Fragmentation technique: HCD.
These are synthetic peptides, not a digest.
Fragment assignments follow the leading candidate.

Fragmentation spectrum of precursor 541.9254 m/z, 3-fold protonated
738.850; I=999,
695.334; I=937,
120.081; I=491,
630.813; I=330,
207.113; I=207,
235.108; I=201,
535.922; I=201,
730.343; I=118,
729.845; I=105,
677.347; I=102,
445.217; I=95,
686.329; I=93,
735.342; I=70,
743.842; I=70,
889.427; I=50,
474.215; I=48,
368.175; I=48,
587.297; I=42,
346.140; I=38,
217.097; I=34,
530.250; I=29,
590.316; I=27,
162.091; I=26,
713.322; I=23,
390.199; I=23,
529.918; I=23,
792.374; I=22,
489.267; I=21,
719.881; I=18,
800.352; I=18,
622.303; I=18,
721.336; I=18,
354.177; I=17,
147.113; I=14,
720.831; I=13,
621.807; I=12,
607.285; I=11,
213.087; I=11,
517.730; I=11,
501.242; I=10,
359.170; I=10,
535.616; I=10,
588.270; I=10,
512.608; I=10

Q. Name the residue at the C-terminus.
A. The residue is lysine (K).

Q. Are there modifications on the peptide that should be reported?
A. Modifications to report: none.

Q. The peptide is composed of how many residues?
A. 14 amino acid residues.

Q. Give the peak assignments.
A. y1 +K 147.113; y3 +NE 390.199; y4 +V 489.267; y5 +T 590.316; y6 +S 677.347; y7 +D 792.374; y8 +P 889.427; y8++ 445.217; y10++ +RQ 587.297; y11++ +S 630.813; y12++ +E 695.334; y13++ +S 738.850; b2 +FS 235.108; b5 +ESR 607.285; b6 +Q 735.342; b6++ 368.175; b8++ +PD 474.215; b9++ +S 517.730; y11-H2O++ 621.807; y11-NH3++ 622.303; y12-H2O++ 686.329; y13-H2O++ 729.845; y13-NH3++ 730.343; b2-H2O 217.097; b3-H2O 346.140; b6-H2O++ 359.170; a2 207.113; precursor-H2O+++ 535.922; PD internal 213.087; ESRQ internal 501.242; imm(F) 120.081

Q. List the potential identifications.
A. FSESRQPDSTVNEK (confidence 99%)